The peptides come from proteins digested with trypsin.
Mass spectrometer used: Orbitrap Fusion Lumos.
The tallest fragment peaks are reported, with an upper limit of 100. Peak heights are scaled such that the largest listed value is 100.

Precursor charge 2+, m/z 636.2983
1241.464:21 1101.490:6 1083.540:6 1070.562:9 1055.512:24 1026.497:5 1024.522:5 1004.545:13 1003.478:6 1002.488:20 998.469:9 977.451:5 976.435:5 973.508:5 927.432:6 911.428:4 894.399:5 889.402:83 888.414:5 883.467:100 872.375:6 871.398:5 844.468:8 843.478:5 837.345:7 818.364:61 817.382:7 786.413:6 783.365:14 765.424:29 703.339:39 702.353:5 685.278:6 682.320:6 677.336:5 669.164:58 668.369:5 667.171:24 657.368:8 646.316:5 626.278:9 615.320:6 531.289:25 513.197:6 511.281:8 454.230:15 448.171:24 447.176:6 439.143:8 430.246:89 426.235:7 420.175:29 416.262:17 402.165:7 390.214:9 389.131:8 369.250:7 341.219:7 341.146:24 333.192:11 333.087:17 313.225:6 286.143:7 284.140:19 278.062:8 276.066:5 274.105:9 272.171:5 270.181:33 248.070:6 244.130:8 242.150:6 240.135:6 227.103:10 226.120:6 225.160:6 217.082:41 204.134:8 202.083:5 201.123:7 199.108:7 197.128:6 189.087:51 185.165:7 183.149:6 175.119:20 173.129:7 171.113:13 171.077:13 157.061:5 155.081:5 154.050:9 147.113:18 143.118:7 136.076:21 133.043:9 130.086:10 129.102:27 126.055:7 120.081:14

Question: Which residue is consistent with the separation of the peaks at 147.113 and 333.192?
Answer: The difference is 186.079, which corresponds to tryptophan (W), residue mass 186.079.

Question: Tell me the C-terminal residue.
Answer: K, that is, lysine.

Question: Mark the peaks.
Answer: y1 (147.113), y2 (333.192), y3 (430.246), y5 (657.368), y6 (786.413), y7 (883.467), y9 (1055.512), b2 (217.082), b3 (274.105), b4 (389.131), y1-H2O (129.102), y1-NH3 (130.086), a2 (189.087), int(PEN) (341.146), int(PENI) (454.230)

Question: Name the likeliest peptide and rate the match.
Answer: SEGDPENIPWK
Confidence in the match: very high

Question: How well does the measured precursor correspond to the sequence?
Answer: A theoretical m/z of 636.2988 puts the error at -0.7 ppm.